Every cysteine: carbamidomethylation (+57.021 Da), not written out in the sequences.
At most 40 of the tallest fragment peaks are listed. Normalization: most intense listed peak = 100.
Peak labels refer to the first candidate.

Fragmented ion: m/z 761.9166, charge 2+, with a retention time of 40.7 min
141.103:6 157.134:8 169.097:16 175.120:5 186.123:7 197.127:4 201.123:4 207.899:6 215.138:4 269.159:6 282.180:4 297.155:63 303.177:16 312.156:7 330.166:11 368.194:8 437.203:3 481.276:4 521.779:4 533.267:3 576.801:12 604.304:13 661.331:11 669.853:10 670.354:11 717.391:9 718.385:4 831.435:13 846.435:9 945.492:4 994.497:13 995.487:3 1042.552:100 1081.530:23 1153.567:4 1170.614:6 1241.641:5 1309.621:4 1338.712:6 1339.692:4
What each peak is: 175.120 is y1+, 303.177 is y3+, 604.304 is y6+, 717.391 is y7+, 846.435 is y8+, 945.492 is y9+, 1042.552 is y10+, 521.779 is y10++, 1170.614 is y11+, 1241.641 is y12+, 1338.712 is y13+, 669.853 is y13++, 282.180 is b3+, 481.276 is b5+, 1153.567 is y11-NH3+, 576.801 is y11-H2O++, 661.331 is y13-NH3++, 157.134 is a2+, 141.103 is int PA-CO, 169.097 is int PA, 197.127 is int PV, 201.123 is int IS, 297.155 is int PAQ, 670.354 is y13++ M+1
Best match: ALPAQPVEISVDGAR [confident, 99%]
Modified residues: none; Formula: C66H111N19O22; Precursor error: +2.3 ppm; Bond coverage: 10 of 14; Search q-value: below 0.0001; Protein: Beta sliding clamp (RAM_00010, A0A9R0NQ05); Protein's organism: Amycolatopsis mediterranei; Neutral mass: 1521.819 Da; Residues whose order the peaks leave open: A1-L2, S10-D12, G13-A14
Further peaks fit a co-eluting peptide: LTDISYAVQSAAER/2 at m/z 762.39, with 215.138 is b2+, 330.166 is b3+, 533.267 is y5+, 831.435 is y8+, 994.497 is y9+, 1081.530 is y10+

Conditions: Sample species: Amycolatopsis mediterranei S699. Digestion of the proteins employed trypsin. MS instrument: Q Exactive.